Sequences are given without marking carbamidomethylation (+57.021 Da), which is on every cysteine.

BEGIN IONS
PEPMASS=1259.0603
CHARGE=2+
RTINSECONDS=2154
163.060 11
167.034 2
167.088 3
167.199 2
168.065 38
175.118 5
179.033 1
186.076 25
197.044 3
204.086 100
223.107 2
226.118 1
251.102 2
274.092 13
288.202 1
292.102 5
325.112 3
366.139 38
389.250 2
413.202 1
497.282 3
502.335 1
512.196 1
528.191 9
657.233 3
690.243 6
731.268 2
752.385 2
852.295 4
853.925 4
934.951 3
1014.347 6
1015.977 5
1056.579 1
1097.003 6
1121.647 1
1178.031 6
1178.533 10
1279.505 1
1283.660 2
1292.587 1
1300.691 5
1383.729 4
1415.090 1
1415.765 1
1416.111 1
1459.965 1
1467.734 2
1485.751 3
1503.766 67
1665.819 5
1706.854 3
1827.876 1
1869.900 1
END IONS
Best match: SYFSSLNLTIR, glycosylated (about 1216 Da of glycan, composition uncertain)
Match confidence: strong
Competing matches: nothing close
Measured neutral mass: 2516.106 Da
Labelled peaks: 204.086: ox HexNAc | 1503.766: Y1 | 168.065: ox HexNAc-2H2O | 366.139: ox HexHexNAc | 186.076: ox HexNAc-H2O | 528.191: ox Hex2HexNAc | 1097.003: Y5++ | 175.118: y1 | 1300.691: Y0 | 1015.977: Y4++ | 853.925: Y2++ | 934.951: Y3++ | 1706.854: Y2 | 389.250: y3 | 223.107: a2 | 251.102: b2 | 752.385: Y1++ | 288.202: y2 | 502.335: y4

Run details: Digestion of the proteins employed trypsin. The fragments were produced by HCD.